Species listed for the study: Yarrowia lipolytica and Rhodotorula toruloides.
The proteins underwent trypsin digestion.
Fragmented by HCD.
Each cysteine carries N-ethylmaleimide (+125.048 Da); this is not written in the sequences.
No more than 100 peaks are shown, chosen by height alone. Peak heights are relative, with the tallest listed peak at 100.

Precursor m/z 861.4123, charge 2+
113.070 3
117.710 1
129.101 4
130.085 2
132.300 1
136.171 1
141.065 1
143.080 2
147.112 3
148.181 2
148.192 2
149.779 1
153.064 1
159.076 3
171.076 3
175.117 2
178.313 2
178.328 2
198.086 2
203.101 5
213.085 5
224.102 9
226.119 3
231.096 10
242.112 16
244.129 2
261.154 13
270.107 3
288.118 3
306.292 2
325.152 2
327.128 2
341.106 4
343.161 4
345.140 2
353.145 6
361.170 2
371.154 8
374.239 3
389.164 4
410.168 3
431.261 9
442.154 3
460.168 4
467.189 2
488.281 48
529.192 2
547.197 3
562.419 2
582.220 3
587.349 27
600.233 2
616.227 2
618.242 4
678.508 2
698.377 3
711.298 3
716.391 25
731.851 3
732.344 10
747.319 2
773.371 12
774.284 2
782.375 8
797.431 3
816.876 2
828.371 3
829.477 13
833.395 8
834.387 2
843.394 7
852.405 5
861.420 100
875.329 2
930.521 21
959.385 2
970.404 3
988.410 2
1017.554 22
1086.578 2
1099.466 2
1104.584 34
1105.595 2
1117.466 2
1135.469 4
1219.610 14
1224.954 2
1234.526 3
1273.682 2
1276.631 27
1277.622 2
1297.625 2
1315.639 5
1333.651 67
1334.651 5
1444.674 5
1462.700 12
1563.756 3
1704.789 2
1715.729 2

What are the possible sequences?
ASTEGGDSSTLEVGGLNK
Probability: 99%
Could also be: none found

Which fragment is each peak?
  129.10 y1-H2O
  130.09 y1-NH3
  141.07 b2-H2O
  147.11 y1
  159.08 b2
  203.10 int(TE-CO)
  213.09 int(TE-H2O)
  231.10 int(TE)
  242.11 b3-H2O
  244.13 y2-NH3
  261.15 y2
  270.11 int(TEG-H2O)
  288.12 int(TEG)
  343.16 int(EVGG)
  345.14 int(TEGG)
  361.17 a4
  371.15 b4-H2O
  374.24 y3
  389.16 b4
  431.26 y4
  488.28 y5
  587.35 y6
  698.38 y7-H2O
  716.39 y7
  731.85 y15++
  773.37 y16-H2O++
  774.28 b9-H2O
  782.38 y16++
  829.48 y8
  852.41 p-H2O++
  875.33 b10-H2O
  930.52 y9
  988.41 b11-H2O
  1017.55 y10
  1086.58 y11-H2O
  1104.58 y11
  1105.60 y11 13C
  1117.47 b12-H2O
  1135.47 b12
  1219.61 y12
  1276.63 y13
  1315.64 y14-H2O
  1333.65 y14
  1334.65 y14 13C
  1444.67 y15-H2O
  1462.70 y15
  1563.76 y16

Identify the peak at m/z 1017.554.
The peak at m/z 1017.554 comes from y10, that is, the last 10 residues (STLEVGGLNK), charge 1+.

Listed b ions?
b2, b4 and b12.

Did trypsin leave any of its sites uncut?
None were missed.

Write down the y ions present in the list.
y1, y2, y3, y4, y5, y6, y7, y8, y9, y10, y11, y12, y13, y14, y15 and y16.